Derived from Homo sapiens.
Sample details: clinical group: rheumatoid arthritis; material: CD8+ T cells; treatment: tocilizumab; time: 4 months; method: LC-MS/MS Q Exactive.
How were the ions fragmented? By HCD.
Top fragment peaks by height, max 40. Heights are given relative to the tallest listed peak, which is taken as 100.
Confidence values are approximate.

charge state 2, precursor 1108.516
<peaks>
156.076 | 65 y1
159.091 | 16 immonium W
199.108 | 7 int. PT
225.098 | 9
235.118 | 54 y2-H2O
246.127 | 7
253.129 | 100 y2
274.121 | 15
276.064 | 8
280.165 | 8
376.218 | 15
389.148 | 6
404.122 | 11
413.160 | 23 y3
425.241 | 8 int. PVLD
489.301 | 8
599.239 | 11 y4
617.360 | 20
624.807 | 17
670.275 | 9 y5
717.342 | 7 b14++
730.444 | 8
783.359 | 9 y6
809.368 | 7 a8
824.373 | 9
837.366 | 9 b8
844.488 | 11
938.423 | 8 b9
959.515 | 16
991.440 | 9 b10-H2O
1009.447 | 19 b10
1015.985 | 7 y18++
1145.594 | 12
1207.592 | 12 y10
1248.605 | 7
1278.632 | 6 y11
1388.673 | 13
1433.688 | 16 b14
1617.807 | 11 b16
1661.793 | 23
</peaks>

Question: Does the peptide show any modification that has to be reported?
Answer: Yes. The peptide carries the following: carbamidomethylation on C6 and carbamidomethylation on C18.

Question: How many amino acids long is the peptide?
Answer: 20 residues in total.

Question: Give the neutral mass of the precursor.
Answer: A neutral mass of 2215.017 Da follows from (m/z − 1.00728) × 2.

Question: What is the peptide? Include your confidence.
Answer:
1. NAPTVC(cam)GHTAPVLDIAWC(cam)PH - 99%

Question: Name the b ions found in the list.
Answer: b8, b9, b10, b14 and b16.

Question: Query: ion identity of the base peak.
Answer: You are looking at y2 at m/z 253.129, which corresponds to the last 2 residues (PH), charge 1+.

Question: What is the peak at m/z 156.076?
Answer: For m/z 156.076, the assignment is y1: the last residue (H), charge 1+.

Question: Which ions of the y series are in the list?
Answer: y1, y2, y3, y4, y5, y6, y10, y11 and y18.